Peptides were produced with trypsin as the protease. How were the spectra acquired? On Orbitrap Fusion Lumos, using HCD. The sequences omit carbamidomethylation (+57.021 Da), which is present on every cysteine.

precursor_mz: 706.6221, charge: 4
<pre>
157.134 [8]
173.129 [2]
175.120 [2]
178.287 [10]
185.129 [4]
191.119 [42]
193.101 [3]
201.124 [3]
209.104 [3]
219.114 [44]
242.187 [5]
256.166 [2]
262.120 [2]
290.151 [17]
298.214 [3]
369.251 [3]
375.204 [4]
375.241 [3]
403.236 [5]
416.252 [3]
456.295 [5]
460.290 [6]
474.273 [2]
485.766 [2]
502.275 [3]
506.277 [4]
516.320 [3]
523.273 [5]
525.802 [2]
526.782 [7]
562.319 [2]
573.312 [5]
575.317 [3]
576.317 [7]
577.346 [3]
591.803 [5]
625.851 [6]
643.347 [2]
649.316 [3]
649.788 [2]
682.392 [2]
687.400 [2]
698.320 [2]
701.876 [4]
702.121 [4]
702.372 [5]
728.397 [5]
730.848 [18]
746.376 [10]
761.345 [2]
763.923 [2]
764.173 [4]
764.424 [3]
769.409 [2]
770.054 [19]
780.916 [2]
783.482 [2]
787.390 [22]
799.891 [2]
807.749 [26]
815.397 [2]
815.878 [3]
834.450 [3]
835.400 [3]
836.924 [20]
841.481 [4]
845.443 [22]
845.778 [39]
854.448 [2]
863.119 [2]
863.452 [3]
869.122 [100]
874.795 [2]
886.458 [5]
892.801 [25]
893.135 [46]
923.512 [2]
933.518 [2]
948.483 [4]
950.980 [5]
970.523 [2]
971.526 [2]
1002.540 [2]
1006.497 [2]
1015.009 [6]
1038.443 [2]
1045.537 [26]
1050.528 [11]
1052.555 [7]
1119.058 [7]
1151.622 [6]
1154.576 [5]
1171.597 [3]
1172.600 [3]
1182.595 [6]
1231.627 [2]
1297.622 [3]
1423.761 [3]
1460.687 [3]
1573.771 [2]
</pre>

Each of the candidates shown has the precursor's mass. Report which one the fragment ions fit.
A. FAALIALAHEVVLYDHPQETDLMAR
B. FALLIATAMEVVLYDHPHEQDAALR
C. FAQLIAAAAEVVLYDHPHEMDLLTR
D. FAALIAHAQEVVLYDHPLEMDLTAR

Chosen: D (FAALIAHAQEVVLYDHPLEMDLTAR). Matching b and y ions: 14 for A, 4 for B, 5 for C and 40 for D.

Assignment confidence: firm
Fragment ions:
869.122: y23+++
893.135: y24+++ M+1
219.114: b2
191.119: a2
845.778: y22+++ M+1
1045.537: y9
807.749: y21+++
892.801: y24+++
845.443: y22+++
787.390: y13++
836.924: y14++
770.054: y20+++
730.848: y12++
290.151: b3
1050.528: y18++
746.376: y19+++
157.134: int(AL-CO)
1119.058: y19++
526.782: b10++
1052.555: b10
576.317: b11++
460.290: y4
1015.009: y17++
1151.622: b11
625.851: b12++
1182.595: y10
523.273: y9++
950.980: y16++
1154.576: y20++
702.372: prec-H2O++++ M+1
403.236: b4
591.803: y10++
886.458: y15++
185.129: int(AL)
702.121: prec-H2O++++
948.483: y8
649.316: y11++
835.400: y7
764.424: b14++ M+1
375.241: a4
1297.622: y11
1460.687: y12
516.320: b5
209.104: int(AH)
575.317: y5
369.251: int(AALI)
298.214: int(ALI)
682.392: b13++
1006.497: y17-NH3++
256.166: int(AAL)
1573.771: y13
763.923: b14++
175.120: y1
923.512: b9